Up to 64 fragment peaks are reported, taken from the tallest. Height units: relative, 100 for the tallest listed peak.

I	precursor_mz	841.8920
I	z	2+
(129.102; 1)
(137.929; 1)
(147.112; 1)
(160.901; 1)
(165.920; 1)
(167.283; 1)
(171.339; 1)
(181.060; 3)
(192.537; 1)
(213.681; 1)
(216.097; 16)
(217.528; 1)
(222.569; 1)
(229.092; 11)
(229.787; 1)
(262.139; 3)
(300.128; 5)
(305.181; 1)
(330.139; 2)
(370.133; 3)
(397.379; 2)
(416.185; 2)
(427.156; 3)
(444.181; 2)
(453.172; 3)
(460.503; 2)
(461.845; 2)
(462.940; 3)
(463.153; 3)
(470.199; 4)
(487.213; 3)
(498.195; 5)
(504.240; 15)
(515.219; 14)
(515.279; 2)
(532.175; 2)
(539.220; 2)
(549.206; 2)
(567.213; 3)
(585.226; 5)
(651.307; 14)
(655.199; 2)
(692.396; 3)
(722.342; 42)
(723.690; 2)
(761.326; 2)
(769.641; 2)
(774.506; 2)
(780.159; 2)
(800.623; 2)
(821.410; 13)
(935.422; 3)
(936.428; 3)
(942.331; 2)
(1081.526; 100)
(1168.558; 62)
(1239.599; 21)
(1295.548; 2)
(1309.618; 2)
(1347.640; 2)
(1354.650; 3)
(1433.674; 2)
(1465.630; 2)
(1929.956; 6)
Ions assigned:
  147.112 y1 +K
  262.139 y2 +D
  504.240 y4 +NQ
  651.307 y5 +F
  722.342 y6 +A
  821.410 y7 +V
  1081.526 y9 +PY
  1168.558 y10 +S
  1239.599 y11 +A
  216.097 b2 +SQ
  330.139 b3 +N
  444.181 b4 +N
  515.219 b5 +A
  129.102 y1-H2O
  487.213 y4-NH3
  427.156 b4-NH3
  498.195 b5-NH3
  585.226 b6-NH3
  416.185 a4
  229.092 int. NN
  300.128 int. NNA
Putative peptide: SQNNASPYVAFNQDK
Certainty: near certain, 99%
Mods: none
Elemental formula: C72H107N21O26
Mass error: -0.1 ppm
Share of listed intensity explained: 79%
Backbone bonds with an ion: 11 of 14
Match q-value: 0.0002
Residues whose order the peaks leave open: S1-Q2, P7-Y8, N12-Q13

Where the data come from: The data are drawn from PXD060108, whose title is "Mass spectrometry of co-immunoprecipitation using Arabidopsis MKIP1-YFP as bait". Biological source: Arabidopsis thaliana. Sample details: strain: Col-0; extract: anti-YFP co-immunoprecipitate. Enzyme: trypsin. The experiment used Q Exactive as its mass spectrometer. These are deconvoluted peaks, so an ion of higher charge, the precursor included, can appear at its 1+ m/z.